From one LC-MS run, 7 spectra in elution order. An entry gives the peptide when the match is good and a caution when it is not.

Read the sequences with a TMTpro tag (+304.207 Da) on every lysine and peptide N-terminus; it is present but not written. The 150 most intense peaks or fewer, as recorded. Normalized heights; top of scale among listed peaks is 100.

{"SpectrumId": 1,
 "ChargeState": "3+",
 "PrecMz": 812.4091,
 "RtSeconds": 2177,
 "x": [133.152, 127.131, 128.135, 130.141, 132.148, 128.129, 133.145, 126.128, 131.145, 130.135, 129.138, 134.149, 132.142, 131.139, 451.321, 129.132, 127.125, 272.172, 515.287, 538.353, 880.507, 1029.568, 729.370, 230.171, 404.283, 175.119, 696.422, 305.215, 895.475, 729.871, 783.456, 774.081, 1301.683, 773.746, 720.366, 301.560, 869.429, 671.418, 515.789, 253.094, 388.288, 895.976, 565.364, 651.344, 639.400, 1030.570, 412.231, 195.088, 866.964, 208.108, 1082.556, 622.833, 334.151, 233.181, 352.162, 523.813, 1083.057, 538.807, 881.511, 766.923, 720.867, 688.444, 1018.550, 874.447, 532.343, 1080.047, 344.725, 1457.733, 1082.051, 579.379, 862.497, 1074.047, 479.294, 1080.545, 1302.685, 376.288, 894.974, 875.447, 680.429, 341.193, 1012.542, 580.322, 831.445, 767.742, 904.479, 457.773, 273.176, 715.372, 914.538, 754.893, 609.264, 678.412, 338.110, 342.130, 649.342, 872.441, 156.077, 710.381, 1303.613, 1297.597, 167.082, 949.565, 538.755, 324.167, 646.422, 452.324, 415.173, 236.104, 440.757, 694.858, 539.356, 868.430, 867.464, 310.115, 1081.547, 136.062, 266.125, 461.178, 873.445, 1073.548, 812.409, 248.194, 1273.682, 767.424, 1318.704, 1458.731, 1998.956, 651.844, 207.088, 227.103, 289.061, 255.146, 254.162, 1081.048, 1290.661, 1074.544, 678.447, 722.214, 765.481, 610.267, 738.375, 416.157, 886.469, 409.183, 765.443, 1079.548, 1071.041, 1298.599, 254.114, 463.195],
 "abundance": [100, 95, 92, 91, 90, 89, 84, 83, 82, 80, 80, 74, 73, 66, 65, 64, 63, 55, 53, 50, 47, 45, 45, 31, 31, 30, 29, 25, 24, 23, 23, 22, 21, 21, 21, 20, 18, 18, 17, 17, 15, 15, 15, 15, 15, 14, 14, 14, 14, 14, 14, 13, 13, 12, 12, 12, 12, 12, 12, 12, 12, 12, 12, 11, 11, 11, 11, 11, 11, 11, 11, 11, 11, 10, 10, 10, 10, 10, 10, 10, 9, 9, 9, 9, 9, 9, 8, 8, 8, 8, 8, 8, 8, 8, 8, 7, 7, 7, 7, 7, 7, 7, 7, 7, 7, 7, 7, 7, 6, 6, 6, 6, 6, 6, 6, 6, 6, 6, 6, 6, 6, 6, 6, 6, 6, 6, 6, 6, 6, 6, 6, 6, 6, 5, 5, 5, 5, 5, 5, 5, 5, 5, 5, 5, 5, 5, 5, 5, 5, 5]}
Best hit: VQRPEDASGGSS[Phospho]PSGTSK, 0.98
Fragment matches:
mz,ion
126.13,reporter
127.13,reporter
127.13,reporter
128.13,reporter
128.14,reporter
129.13,reporter
129.14,reporter
130.14,reporter
130.14,reporter
131.14,reporter
131.15,reporter
132.14,reporter
132.15,reporter
133.15,reporter
133.15,reporter
134.15,reporter
227.10,int. PE
254.16,int. RP
305.22,tag ion
342.13,int. PED
344.73,b3^2
376.29,a1
404.28,b1
440.76,y6^2
451.32,y1
452.32,y1 iso1
457.77,b5^2
515.29,b6^2
515.79,b6^2 iso1
532.34,b2
538.35,y2
539.36,y2 iso1
622.83,b9^2
639.40,y3
651.34,b10^2
651.84,b10^2 iso1
671.42,b3-NH3
678.41,y4-H2O
688.44,b3
694.86,b11^2
696.42,y4
729.37,b12-H3PO4^2
729.87,b12-H3PO4^2 iso1
765.44,y5-H2O
783.46,y5
812.41,prec^3
862.50,y6-H2O
880.51,y6
881.51,y6 iso1
914.54,b5
1012.54,b6-NH3
1029.57,b6
1030.57,b6 iso1
1273.68,a10
1301.68,b10
1302.69,b10 iso1
1457.73,b12-H3PO4
1458.73,b12-H3PO4 iso1

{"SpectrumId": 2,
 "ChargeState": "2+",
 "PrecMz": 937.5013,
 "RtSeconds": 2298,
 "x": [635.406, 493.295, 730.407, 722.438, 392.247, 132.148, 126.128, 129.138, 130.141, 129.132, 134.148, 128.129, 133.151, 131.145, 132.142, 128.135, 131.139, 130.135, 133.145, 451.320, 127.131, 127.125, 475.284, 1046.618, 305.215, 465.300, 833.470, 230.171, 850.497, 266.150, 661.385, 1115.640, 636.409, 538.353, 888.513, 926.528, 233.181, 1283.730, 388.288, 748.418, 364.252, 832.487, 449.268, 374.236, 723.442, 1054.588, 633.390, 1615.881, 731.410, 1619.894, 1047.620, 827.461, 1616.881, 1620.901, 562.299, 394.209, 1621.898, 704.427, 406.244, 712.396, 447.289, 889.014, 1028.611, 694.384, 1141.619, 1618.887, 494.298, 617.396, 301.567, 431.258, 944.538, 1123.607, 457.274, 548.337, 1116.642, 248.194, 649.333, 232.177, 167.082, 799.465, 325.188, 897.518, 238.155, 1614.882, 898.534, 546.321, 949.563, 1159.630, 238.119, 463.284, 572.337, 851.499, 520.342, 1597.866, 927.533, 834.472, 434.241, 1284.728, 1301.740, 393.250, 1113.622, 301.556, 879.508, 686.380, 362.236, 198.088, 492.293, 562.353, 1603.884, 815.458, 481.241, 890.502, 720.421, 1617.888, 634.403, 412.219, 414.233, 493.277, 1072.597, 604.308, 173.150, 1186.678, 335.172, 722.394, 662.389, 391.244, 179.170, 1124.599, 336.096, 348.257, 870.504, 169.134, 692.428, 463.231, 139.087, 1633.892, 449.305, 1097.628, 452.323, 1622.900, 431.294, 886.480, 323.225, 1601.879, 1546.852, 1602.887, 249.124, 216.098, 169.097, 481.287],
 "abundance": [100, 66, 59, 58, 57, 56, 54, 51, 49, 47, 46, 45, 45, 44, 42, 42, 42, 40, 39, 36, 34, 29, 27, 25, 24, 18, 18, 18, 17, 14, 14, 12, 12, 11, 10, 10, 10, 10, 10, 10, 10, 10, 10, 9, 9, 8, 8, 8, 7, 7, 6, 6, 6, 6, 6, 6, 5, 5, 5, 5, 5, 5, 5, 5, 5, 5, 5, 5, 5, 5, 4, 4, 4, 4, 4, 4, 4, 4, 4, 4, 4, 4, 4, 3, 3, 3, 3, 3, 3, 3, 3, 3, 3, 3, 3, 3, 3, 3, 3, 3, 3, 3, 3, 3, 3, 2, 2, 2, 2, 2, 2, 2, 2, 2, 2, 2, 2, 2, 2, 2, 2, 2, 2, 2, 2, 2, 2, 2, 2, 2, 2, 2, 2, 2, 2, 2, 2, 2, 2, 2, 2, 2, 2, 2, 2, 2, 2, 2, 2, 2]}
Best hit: STPAS[Phospho]PVQSPSK, 0.99
Fragment matches:
mz,ion
126.13,reporter
127.13,reporter
127.13,reporter
128.13,reporter
128.14,reporter
129.13,reporter
129.14,reporter
130.14,reporter
130.14,reporter
131.14,reporter
131.15,reporter
132.14,reporter
132.15,reporter
133.15,reporter
133.15,reporter
134.15,reporter
169.10,int. PA
198.09,int. QS-H2O
216.10,int. QS
305.22,tag ion
325.19,int. PVQ
336.10,int. PAS[Phospho]
364.25,a1
392.25,b1
393.25,b1 iso1
412.22,int. PVQS
451.32,y1
452.32,y1 iso1
465.30,a2
475.28,y6^2
493.30,b2
494.30,b2 iso1
520.34,y2-H2O
538.35,y2
562.35,a3
572.34,b3-H2O
617.40,y3-H2O
633.39,a4
635.41,y3
636.41,y3 iso1
661.39,b4
662.39,b4 iso1
704.43,y4-H2O
722.44,y4
723.44,y4 iso1
730.41,b5-H3PO4
731.41,b5-H3PO4 iso1
827.46,b6-H3PO4
832.49,y5-H2O
833.47,y5-NH3
834.47,y5-NH3 iso1
850.50,y5
851.50,y5 iso1
888.51,prec-H3PO4^2
889.01,prec-H3PO4^2 iso1
926.53,b7-H3PO4
927.53,b7-H3PO4 iso1
949.56,y6
1028.61,y7-H2O
1046.62,y7
1047.62,y7 iso1
1054.59,b8-H3PO4
1115.64,y8-H3PO4
1116.64,y8-H3PO4 iso1
1141.62,b9-H3PO4
1186.68,y9-H3PO4
1283.73,y10-H3PO4
1284.73,y10-H3PO4 iso1

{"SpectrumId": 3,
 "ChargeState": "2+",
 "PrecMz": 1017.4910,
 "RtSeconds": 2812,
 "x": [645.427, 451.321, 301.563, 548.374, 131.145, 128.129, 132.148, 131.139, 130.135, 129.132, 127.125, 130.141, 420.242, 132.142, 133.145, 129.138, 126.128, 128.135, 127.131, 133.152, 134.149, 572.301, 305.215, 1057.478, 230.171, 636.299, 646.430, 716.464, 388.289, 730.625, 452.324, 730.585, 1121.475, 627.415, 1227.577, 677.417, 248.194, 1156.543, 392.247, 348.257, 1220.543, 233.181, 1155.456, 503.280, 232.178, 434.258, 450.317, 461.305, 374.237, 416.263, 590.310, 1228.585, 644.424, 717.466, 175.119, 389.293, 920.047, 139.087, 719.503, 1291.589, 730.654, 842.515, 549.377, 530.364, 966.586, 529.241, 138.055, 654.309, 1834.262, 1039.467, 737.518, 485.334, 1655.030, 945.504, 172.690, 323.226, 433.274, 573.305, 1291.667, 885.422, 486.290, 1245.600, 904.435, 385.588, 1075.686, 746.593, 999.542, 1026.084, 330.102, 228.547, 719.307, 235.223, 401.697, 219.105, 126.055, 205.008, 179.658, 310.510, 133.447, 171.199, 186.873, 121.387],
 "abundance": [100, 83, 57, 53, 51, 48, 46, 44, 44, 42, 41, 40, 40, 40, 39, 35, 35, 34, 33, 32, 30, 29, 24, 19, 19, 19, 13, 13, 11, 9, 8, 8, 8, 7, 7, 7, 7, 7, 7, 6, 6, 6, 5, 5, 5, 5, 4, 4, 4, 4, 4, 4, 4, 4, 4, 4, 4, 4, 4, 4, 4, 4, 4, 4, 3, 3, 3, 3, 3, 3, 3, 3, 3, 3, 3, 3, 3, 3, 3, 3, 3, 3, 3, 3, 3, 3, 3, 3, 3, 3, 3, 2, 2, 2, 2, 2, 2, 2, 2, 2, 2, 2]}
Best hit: DM[Oxidation]SPS[Phospho]EGDVAPPK, 0.65 / DM[Oxidation]S[Phospho]PSEGDVAPPK, 0.35
Fragment matches under the best match:
mz,ion
126.13,reporter
127.13,reporter
127.13,reporter
128.13,reporter
128.14,reporter
129.13,reporter
129.14,reporter
130.14,reporter
130.14,reporter
131.14,reporter
131.15,reporter
132.14,reporter
132.15,reporter
133.15,reporter
133.15,reporter
134.15,reporter
305.22,tag ion
392.25,a1
420.24,b1
451.32,y1
452.32,y1 iso1
503.28,b2-CH4SO
530.36,y2-H2O
548.37,y2
549.38,y2 iso1
590.31,b3-CH4SO
627.42,y3-H2O
636.30,b3-H2O
645.43,y3
646.43,y3 iso1
654.31,b3
716.46,y4
717.47,y4 iso1
1121.48,b8-H3PO4
1155.46,b8-CH4SO
1220.54,b9-H3PO4
1291.59,b10-H3PO4

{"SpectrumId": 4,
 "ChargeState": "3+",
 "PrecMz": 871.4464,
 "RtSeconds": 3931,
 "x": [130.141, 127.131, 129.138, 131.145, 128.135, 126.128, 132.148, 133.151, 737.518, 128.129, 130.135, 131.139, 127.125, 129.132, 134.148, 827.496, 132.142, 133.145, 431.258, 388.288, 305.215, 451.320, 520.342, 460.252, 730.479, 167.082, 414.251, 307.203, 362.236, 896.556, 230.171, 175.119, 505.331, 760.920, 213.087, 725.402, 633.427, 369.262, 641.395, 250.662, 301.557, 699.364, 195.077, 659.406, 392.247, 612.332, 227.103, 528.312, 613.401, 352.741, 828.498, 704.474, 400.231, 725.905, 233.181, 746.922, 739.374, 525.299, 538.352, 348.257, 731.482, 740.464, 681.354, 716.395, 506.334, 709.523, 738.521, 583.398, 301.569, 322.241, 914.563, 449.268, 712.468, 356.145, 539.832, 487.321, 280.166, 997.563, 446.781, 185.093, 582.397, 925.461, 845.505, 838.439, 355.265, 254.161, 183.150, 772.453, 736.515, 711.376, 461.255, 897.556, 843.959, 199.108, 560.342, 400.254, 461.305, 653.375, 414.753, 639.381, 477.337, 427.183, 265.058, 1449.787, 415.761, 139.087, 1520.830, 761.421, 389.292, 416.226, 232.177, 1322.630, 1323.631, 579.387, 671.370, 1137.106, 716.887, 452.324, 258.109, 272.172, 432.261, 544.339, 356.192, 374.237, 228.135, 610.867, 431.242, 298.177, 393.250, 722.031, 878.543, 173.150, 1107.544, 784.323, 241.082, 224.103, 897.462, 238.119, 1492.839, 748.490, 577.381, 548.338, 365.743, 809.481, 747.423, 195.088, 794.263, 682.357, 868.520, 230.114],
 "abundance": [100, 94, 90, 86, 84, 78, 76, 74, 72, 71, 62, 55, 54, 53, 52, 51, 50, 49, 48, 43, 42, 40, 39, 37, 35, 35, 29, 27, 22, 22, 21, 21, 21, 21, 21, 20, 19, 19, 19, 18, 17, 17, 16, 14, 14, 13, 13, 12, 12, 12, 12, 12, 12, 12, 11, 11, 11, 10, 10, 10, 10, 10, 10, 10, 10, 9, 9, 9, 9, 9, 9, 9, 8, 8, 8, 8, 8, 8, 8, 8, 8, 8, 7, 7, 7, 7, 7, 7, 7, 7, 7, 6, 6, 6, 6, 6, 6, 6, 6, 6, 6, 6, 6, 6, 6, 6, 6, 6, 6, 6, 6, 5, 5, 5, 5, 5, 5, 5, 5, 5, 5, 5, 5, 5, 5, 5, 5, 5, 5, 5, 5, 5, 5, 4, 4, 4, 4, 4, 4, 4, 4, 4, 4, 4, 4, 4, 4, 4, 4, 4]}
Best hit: KPGNNEGSGAPS[Phospho]PLS[Phospho]K, 0.98
Fragment matches:
mz,ion
126.13,reporter
127.13,reporter
127.13,reporter
128.13,reporter
128.14,reporter
129.13,reporter
129.14,reporter
130.14,reporter
130.14,reporter
131.14,reporter
131.15,reporter
132.14,reporter
132.15,reporter
133.15,reporter
133.15,reporter
134.15,reporter
305.22,tag ion
365.74,y4-H3PO4^2
369.26,b1^2
451.32,y1
452.32,y1 iso1
520.34,y2-H3PO4
560.34,b5^2
633.43,y3-H3PO4
653.38,b7^2
709.52,a1
716.40,b9-H2O^2
716.89,b9-NH3^2
725.40,b9^2
725.91,b9^2 iso1
730.48,y4-H3PO4
731.48,y4-H3PO4 iso1
737.52,b1
738.52,b1 iso1
760.92,b10^2
761.42,b10^2 iso1
843.96,b12-H3PO4^2
1449.79,b9
1492.84,a10
1520.83,b10

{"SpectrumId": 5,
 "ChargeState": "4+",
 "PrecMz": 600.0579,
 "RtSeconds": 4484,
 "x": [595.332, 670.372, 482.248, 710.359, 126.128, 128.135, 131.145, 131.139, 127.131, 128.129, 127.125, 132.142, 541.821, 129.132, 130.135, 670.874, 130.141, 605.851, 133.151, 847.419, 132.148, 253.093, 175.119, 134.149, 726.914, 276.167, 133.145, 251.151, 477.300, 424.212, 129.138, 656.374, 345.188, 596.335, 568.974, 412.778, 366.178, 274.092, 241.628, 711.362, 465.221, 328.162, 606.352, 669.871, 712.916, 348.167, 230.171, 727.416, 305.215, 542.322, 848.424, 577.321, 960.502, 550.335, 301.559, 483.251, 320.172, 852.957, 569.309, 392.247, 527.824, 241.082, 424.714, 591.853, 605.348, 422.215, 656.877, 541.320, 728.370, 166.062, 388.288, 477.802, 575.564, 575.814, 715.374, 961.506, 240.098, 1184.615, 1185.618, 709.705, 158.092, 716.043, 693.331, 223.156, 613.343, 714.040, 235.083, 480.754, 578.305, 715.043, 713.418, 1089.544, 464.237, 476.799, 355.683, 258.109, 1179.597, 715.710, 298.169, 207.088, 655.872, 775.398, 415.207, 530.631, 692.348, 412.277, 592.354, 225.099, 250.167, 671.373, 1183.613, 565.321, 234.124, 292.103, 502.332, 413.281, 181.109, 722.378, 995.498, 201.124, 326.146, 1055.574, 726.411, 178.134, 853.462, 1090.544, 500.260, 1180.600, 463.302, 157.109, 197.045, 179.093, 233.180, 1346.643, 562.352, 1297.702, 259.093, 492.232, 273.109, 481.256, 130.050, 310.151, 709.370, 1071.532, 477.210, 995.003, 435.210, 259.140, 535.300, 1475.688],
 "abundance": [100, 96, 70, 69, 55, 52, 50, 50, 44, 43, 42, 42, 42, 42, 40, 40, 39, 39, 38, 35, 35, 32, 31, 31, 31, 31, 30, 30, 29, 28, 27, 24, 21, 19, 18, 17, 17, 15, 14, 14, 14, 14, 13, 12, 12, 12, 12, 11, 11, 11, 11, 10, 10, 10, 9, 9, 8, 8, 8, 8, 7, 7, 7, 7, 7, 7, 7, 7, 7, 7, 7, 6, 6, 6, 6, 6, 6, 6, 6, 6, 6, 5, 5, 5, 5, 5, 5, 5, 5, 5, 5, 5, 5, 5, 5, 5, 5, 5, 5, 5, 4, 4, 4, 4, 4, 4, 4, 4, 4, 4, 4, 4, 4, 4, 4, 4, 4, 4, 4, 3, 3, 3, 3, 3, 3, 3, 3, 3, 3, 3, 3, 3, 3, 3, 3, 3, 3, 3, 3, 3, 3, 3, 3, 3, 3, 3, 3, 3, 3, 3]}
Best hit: SKEEQELHDIHS[Phospho]TR, 0.98
Fragment matches:
mz,ion
126.13,reporter
127.13,reporter
127.13,reporter
128.13,reporter
128.14,reporter
129.13,reporter
129.14,reporter
130.14,reporter
130.14,reporter
131.14,reporter
131.15,reporter
132.14,reporter
132.15,reporter
133.15,reporter
133.15,reporter
134.15,reporter
157.11,y1-H2O
158.09,y1-NH3
175.12,y1
223.16,int. LH-CO
225.10,int. HD-CO
240.10,int. EQ-H2O
241.08,int. EE-H2O
241.63,y4-H3PO4^2
251.15,int. LH
253.09,int. HD
258.11,int. EQ
259.09,int. EE
259.14,y2-NH3
276.17,y2
298.17,y5-H3PO4^2
305.22,tag ion
345.19,y3-H3PO4
355.68,y6-H3PO4^2
366.18,int. LHD
392.25,b1
412.78,b2^2
413.28,b2^2 iso1
424.21,y7-H3PO4^2
424.71,y7-H3PO4^2 iso1
477.30,b3^2
477.80,b3^2 iso1
480.75,y8-H3PO4^2
481.26,y8-H3PO4^2 iso1
482.25,y4-H3PO4
483.25,y4-H3PO4 iso1
530.63,b8^3
541.82,b4^2
542.32,b4^2 iso1
562.35,int. KE
568.97,b9^3
569.31,b9^3 iso1
575.56,prec-H3PO4^4
575.81,prec-H3PO4^4 iso1
595.33,y5-H3PO4
596.34,y5-H3PO4 iso1
605.85,b5^2
606.35,b5^2 iso1
670.37,b6^2
670.87,b6^2 iso1
671.37,b6^2 iso2
710.36,y6-H3PO4
711.36,y6-H3PO4 iso1
726.91,b7^2
727.42,b7^2 iso1
847.42,y7-H3PO4
848.42,y7-H3PO4 iso1
852.96,b9^2
853.46,b9^2 iso1
960.50,y8-H3PO4
961.51,y8-H3PO4 iso1
1089.54,y9-H3PO4
1090.54,y9-H3PO4 iso1
1346.64,y11-H3PO4
1475.69,y12-H3PO4

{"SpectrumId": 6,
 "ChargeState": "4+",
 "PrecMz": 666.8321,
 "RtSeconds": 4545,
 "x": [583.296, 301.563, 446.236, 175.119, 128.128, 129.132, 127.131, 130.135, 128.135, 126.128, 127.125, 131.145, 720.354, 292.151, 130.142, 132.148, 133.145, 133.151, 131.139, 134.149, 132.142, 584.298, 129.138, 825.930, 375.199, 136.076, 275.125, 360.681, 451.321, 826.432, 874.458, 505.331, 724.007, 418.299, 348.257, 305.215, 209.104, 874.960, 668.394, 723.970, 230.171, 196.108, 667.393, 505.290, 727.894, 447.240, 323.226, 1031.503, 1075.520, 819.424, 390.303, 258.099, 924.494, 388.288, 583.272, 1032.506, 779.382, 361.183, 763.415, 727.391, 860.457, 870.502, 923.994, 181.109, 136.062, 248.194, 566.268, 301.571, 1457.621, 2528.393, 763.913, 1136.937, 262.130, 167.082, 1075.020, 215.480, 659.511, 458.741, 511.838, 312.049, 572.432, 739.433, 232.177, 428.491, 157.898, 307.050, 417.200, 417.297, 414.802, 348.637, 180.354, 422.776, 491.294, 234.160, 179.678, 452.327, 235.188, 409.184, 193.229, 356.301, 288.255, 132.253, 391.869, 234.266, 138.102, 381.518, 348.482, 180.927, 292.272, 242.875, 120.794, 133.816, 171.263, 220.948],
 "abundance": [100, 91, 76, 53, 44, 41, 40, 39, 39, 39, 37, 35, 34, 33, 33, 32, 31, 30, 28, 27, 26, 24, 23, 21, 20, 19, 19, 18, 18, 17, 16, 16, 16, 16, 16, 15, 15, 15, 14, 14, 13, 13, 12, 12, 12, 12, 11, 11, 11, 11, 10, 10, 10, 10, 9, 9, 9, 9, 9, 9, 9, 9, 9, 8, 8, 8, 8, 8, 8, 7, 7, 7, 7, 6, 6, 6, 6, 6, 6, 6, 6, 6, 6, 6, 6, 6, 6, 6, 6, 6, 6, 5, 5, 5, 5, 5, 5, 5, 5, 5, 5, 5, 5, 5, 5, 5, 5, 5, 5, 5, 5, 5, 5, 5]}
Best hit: LSYAGGRPPSYAGS[Phospho]PVHHAAER, 0.95
Fragment matches:
mz,ion
126.13,reporter
127.13,reporter
127.13,reporter
128.13,reporter
128.14,reporter
129.13,reporter
129.14,reporter
130.14,reporter
130.14,reporter
131.14,reporter
131.15,reporter
132.14,reporter
132.15,reporter
133.15,reporter
133.15,reporter
134.15,reporter
136.08,immonium Y
175.12,y1
181.11,int. HA-CO
209.10,int. HA
275.13,int. HH
292.15,y5^2
305.22,tag ion
360.68,y6^2
361.18,y6^2 iso1
375.20,y3
390.30,a1
409.18,int. HAAE
417.20,int. HHAA
418.30,b1
446.24,y4
447.24,y4 iso1
458.74,y8^2
505.29,b7^2
505.33,b2
566.27,y5-NH3
583.30,y5
584.30,y5 iso1
720.35,y6
727.39,b11^2
727.89,b11^2 iso1
739.43,b4
779.38,y15-H3PO4^2
819.42,y7
825.93,b14-H3PO4^2
826.43,b14-H3PO4^2 iso1
874.46,b15-H3PO4^2
874.96,b15-H3PO4^2 iso1
923.99,b16-H3PO4^2
924.49,b16-H3PO4^2 iso1
1031.50,y20-H3PO4^2
1075.02,y21-H3PO4^2
1075.52,y21-H3PO4^2 iso1

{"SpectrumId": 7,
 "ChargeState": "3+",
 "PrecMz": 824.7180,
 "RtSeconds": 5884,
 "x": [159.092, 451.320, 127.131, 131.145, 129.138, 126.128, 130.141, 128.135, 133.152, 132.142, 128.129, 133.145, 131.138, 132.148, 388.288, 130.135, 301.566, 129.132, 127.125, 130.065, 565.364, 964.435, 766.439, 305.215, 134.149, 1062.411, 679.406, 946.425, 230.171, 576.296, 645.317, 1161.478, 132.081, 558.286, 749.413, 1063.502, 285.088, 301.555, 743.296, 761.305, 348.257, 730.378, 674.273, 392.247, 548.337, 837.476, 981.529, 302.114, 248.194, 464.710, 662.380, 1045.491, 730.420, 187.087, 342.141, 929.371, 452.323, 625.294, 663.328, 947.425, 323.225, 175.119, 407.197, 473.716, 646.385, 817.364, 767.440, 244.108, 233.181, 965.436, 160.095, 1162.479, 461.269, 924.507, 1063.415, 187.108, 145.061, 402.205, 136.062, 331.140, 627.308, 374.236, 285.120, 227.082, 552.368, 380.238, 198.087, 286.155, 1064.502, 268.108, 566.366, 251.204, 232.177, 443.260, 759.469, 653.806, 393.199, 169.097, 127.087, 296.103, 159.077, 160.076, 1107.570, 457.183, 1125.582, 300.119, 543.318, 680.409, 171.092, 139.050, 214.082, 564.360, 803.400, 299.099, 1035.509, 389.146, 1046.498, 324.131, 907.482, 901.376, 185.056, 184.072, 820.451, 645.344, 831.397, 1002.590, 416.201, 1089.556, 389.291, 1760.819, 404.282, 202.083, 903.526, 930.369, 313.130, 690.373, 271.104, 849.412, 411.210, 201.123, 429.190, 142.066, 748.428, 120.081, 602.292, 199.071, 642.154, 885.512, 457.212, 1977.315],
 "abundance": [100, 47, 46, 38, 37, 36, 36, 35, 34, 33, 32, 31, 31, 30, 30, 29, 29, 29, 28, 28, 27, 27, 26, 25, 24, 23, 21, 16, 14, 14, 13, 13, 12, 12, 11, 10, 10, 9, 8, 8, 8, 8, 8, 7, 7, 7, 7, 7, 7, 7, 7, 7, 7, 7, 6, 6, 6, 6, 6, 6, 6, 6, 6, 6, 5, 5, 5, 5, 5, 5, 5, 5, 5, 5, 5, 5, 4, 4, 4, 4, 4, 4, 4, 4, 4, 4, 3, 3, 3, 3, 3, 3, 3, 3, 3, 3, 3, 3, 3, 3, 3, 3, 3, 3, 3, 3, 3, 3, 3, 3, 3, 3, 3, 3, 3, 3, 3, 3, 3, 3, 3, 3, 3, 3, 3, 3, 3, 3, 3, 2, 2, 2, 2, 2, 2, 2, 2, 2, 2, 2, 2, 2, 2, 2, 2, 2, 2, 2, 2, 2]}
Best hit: SS[Phospho]DSWDVWGSGSASNNK, 0.95
Fragment matches:
mz,ion
126.13,reporter
127.13,reporter
127.13,reporter
128.13,reporter
128.14,reporter
129.13,reporter
129.14,reporter
130.14,reporter
130.14,reporter
131.14,reporter
131.15,reporter
132.14,reporter
132.15,reporter
133.15,reporter
133.15,reporter
134.15,reporter
145.06,int. GS
159.08,int. SA
159.09,immonium W
160.10,immonium W iso1
184.07,int. SN-H2O
202.08,int. SN
244.11,int. WG
286.16,int. VW
302.11,int. WD
305.22,tag ion
313.13,int. WGS-H2O
331.14,int. WGS
389.15,int. DSW
392.25,b1
451.32,y1
452.32,y1 iso1
461.27,b2-H3PO4
548.34,y2-NH3
565.36,y2
566.37,y2 iso1
576.30,b3-H3PO4
662.38,y3-NH3
663.33,b4-H3PO4
674.27,b3
679.41,y3
680.41,y3 iso1
743.30,b4-H2O
748.43,y4-H2O
749.41,y4-NH3
761.31,b4
766.44,y4
767.44,y4 iso1
820.45,y5-NH3
837.48,y5
849.41,b5-H3PO4
907.48,y6-NH3
924.51,y6
929.37,b5-H2O
930.37,b5-H2O iso1
964.44,b6-H3PO4
965.44,b6-H3PO4 iso1
981.53,y7
1062.41,b6
1063.42,b6 iso1
1063.50,b7-H3PO4
1064.50,b7-H3PO4 iso1
1107.57,y9-H2O
1125.58,y9
1161.48,b7
1162.48,b7 iso1

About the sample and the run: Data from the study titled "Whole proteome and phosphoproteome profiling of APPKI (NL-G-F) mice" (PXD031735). Organism: Mus musculus. Sample details: material: brain. The digest was prepared with trypsin. Precursors were fragmented using HCD; instrument: Q Exactive HF.